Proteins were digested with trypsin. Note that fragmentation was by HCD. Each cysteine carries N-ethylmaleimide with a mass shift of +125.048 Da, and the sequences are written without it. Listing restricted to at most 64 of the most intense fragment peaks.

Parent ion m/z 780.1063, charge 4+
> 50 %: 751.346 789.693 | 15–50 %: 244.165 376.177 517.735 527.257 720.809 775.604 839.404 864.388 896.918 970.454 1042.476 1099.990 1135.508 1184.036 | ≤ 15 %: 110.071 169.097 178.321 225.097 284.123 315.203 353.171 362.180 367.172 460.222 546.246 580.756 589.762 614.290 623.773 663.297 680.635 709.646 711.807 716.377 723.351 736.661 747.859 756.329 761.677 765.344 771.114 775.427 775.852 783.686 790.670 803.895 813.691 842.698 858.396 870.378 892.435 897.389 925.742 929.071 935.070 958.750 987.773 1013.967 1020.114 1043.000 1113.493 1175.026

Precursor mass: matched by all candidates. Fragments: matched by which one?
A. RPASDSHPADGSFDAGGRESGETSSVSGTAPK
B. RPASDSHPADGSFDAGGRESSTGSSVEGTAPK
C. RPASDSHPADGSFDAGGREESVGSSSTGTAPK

C fits best. The b and y ions that match come to 27 for A, 27 for B and 31 for C.

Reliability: 99%
Fragment ions: [(789.693, "y25+++"), (751.346, "b7"), (1184.036, "y25++"), (775.604, "precursor-H2O++++"), (1099.990, "y23++"), (839.404, "y18++"), (1042.476, "y22++"), (864.388, "y27+++"), (720.809, "b14++"), (244.165, "y2"), (1135.508, "y24++"), (527.257, "b5"), (376.177, "b7++"), (517.735, "b10++"), (970.454, "y20++"), (896.918, "y19++"), (460.222, "b9++"), (775.852, "precursor-NH3++++"), (614.290, "b6"), (723.351, "a7"), (987.773, "y31+++"), (580.756, "b12-H2O++"), (1013.967, "y21++"), (589.762, "b12++"), (892.435, "y10"), (1113.493, "b22++"), (110.071, "imm H"), (284.123, "internal PAD"), (958.750, "b30+++"), (709.646, "b21+++"), (935.070, "b29+++"), (225.097, "internal SH"), (680.635, "b20+++"), (315.203, "y3"), (546.246, "b11++"), (761.677, "b23+++"), (711.807, "b14-H2O++"), (169.097, "internal PA"), (756.329, "b15++"), (1175.026, "y25-H2O++"), (663.297, "b13++"), (367.172, "b7-H2O++")]